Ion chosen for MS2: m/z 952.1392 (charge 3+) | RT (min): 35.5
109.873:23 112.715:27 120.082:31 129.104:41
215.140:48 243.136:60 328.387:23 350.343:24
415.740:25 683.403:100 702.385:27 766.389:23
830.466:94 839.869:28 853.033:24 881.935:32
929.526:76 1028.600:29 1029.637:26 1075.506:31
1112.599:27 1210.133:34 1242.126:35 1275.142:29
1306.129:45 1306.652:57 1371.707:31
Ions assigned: 683.403 is y5 | 830.466 is y6 +F | 415.740 is y6++ | 929.526 is y7 +V | 1028.600 is y8 +V | 1306.129 is y21++ | 243.136 is b2 +IE | 839.869 is b14++ | 129.104 is y1-H2O | 215.140 is a2 | 120.082 is immonium F
Proposed peptides: {"IEESDM[Oxidation]YLRPDPDTFVVFPWRPK via the M+1 peak": 0.35}

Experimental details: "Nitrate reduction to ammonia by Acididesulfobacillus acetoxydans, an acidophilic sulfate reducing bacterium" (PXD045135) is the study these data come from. Sample: Acididesulfobacillus acetoxydans. The peptides result from digestion with trypsin. Mass spectrometer: Orbitrap Exploris 480. Fragmentation method: HCD.